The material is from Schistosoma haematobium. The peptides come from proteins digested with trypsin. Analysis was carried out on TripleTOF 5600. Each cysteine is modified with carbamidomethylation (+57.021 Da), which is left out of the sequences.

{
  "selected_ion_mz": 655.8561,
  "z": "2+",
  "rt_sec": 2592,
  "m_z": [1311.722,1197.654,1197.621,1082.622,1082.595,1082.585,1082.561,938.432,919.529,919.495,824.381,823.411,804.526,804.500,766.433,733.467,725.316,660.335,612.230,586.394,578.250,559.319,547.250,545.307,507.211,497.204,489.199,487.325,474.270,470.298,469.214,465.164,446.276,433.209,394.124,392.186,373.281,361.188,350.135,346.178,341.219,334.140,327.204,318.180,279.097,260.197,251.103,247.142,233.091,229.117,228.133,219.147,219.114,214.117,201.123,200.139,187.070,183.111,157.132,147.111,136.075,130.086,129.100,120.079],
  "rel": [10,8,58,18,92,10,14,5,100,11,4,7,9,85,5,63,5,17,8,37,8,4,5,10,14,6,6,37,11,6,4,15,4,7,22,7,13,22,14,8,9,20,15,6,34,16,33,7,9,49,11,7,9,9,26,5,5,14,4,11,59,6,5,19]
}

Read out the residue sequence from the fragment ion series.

The precursor sits at m/z 655.8561 with charge 2+, so the neutral mass is 1309.698 Da.

y series read C-terminus first; origin at water plus a proton (19.018):
y1 147.111: +128.093 = K
y2 260.197: +113.086 = L/I
y3 373.281: +113.084 = L/I
y4 487.325: +114.044 = N
y5 586.394: +99.069 = V
y6 733.467: +147.073 = F
y7 804.500: +71.033 = A
y8 919.529: +115.029 = D
y9 1082.585: +163.056 = Y
y10 1197.621: +115.036 = D
The last y ion falls 113.08 short of MH+, which corresponds to L/I

With a proton (1.007) as the starting point, the b ladder from the N-terminus reads:
b2 229.117: +228.110 = perhaps D + L/I, or E + V, or M + P (order unknown)
b3 392.186: +163.069 = Y
b4 507.211: +115.025 = D
b5 578.250: +71.039 = A
b6 725.316: +147.066 = F
b7 824.381: +99.065 = V
b8 938.432: +114.051 = N
Last b ion to MH+ minus water: 354.26 = an open gap

LDYDAFVNLIK matches; calculated mass 1309.692 Da. These steps cannot tell L from I.

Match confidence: 0.99
Peak identities:
147.111 y(1) +K
260.197 y(2) +I
373.281 y(3) +L
487.325 y(4) +N
586.394 y(5) +V
733.467 y(6) +F
804.500 y(7) +A
919.529 y(8) +D
1082.585 y(9) +Y
1197.621 y(10) +D
229.117 b(2) +LD
392.186 b(3) +Y
507.211 b(4) +D
578.250 b(5) +A
725.316 b(6) +F
824.381 b(7) +V
938.432 b(8) +N
130.086 y(1)-NH3
470.298 y(4)-NH3
489.199 b(4)-H2O
201.123 a(2)
187.070 internal DA
200.139 internal NL-CO
214.117 internal VN
219.114 internal AF
228.133 internal NL
251.103 internal DY-CO
279.097 internal DY
318.180 internal AFV
327.204 internal VNL
334.140 internal DAF
341.219 internal NLI
350.135 internal YDA
361.188 internal FVN
394.124 internal DYD
433.209 internal DAFV
465.164 internal DYDA
474.270 internal FVNL
497.204 internal YDAF
120.079 imm. F
136.075 imm. Y